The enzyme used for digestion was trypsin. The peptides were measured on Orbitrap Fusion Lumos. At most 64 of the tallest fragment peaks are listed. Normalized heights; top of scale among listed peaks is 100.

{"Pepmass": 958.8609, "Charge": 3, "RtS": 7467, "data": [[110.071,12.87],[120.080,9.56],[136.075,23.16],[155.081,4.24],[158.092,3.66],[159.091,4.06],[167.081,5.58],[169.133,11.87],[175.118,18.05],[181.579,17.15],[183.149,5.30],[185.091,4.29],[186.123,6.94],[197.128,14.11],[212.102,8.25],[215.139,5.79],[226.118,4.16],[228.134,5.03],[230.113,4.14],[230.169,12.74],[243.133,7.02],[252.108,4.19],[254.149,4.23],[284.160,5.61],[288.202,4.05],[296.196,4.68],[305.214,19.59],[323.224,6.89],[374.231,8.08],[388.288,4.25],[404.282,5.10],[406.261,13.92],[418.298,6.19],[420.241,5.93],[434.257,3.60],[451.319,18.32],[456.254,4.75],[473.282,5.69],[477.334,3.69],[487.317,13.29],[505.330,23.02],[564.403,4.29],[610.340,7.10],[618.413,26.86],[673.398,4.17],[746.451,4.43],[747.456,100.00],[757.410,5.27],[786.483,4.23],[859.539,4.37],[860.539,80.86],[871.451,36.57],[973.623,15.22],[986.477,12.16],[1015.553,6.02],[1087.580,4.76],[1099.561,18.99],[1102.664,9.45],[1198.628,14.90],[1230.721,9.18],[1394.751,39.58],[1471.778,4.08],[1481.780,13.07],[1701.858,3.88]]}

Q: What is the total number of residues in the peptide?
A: It has 23 residues.

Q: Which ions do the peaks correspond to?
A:
m/z 175.12: y1
m/z 288.20: y2
m/z 473.28: y4
m/z 610.34: y5
m/z 757.41: y6
m/z 871.45: y7
m/z 986.48: y8
m/z 1099.56: y9
m/z 1198.63: y10
m/z 1394.75: y12
m/z 1481.78: y13
m/z 1701.86: y15
m/z 406.26: b1
m/z 505.33: b2
m/z 618.41: b3
m/z 747.46: b4
m/z 860.54: b5
m/z 973.62: b6
m/z 1102.66: b7
m/z 1230.72: b9
m/z 158.09: y1-NH3
m/z 456.25: y4-NH3
m/z 487.32: b2-H2O
m/z 477.33: a2
m/z 167.08: int. SP-H2O
m/z 169.13: int. PV-CO
m/z 185.09: int. SP
m/z 197.13: int. PV
m/z 215.14: int. LE-CO
m/z 243.13: int. LE
m/z 252.11: int. HN
m/z 284.16: int. SPV
m/z 296.20: int. PVV
m/z 110.07: H immonium
m/z 120.08: F immonium
m/z 136.08: Y immonium
m/z 305.21: tag ion

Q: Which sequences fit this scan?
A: [+304.2071]-TVLELLEAGYSPVVIDNFHNAIR (confidence 99%)

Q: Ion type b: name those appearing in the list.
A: b1, b2, b3, b4, b5, b6, b7 and b9.

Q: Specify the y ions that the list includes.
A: y1, y2, y4, y5, y6, y7, y8, y9, y10, y12, y13 and y15.

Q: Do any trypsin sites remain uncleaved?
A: No missed sites.

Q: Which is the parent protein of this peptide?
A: UDP-glucose 4-epimerase (Gale, Q8R059), residues 17 to 39.